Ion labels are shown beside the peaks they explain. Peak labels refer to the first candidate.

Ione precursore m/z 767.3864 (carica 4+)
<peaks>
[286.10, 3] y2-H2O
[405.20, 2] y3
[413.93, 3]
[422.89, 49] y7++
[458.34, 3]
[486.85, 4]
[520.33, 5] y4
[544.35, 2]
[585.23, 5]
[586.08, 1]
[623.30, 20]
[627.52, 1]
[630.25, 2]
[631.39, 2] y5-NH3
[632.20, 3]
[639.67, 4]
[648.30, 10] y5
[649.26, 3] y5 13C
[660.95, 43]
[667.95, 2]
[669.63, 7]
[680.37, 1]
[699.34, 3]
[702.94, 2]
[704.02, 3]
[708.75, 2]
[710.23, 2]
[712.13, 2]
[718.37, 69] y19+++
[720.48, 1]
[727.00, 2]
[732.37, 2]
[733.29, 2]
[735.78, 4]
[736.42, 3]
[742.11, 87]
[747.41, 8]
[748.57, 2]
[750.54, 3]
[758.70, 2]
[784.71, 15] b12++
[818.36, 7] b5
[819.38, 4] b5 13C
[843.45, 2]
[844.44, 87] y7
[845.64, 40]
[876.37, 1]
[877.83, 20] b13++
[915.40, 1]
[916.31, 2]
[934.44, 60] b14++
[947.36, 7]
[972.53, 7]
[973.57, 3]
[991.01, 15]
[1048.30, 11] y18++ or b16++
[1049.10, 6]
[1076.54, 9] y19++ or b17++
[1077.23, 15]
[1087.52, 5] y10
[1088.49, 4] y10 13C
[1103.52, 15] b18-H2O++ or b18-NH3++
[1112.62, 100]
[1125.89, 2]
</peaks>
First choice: [TMT6plex]-C[Carbamidomethyl]EVEAPGPVHVYWLLDGAPVQDTER
Assignment confidence: very strong
Lower-ranked matches: none
PTMs: a TMT 6/10/11-plex tag on the N-terminus and carbamidomethylation on C1; Calculated monoisotopic mass: 3065.5120 Da; Mass error: +1.5 ppm; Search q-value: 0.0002; From protein: Inactive tyrosine-protein kinase 7 (PTK7, Q13308); Order not shown by the fragments: C1-A5, G7-Y12, D16-A18, P19-V20, T23-R25

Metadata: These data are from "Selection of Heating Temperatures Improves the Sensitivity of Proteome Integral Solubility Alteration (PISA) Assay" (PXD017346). Source species: Homo sapiens. Lysates reduced (TCEP), alkylated (iodoacetamide), SP3 on-bead Lys-C/trypsin digestion, TMT labelling, pooling, high-pH reversed-phase fractionation into 24 fractions; LC-MS/MS with FAIMS on Orbitrap Fusion. The sample: material: cell line lysate. Enzyme used for proteolysis: trypsin. Setup: Orbitrap Fusion, CID. Low-resolution MS/MS; allow 0.5 m/z on fragment masses.